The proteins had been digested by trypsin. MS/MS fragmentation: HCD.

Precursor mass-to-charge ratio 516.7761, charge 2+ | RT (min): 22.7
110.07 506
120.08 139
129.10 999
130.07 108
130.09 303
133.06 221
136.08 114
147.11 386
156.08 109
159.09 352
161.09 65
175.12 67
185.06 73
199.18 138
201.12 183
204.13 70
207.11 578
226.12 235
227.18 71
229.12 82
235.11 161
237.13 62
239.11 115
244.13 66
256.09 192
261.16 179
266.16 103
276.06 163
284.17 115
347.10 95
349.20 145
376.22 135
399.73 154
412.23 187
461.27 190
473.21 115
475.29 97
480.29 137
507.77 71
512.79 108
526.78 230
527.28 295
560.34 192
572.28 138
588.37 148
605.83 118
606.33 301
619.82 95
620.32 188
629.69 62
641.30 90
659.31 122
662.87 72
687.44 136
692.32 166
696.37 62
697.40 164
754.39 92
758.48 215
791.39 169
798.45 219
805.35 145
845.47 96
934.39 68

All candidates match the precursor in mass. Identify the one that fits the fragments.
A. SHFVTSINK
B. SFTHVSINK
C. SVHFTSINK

Choice B, SFTHVSINK.

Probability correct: 99%
Peak identities:
147.11 y1
261.16 y2
461.27 y4
560.34 y5
697.40 y6
349.20 y6++
798.45 y7
399.73 y7++
235.11 b2
572.28 b5
659.31 b6
129.10 y1-H2O
130.09 y1-NH3
244.13 y2-NH3
641.30 b6-H2O
754.39 b7-H2O
207.11 a2
507.77 precursor-H2O++
110.07 H immonium
120.08 F immonium
Further peaks fit a co-eluting peptide: DC[Carbamidomethyl]AVIVTQK (2+, m/z 517.27): b2 276.06, b3 347.10, y3 376.22, y4 475.29, y5 588.37, y6 687.44, y7 758.48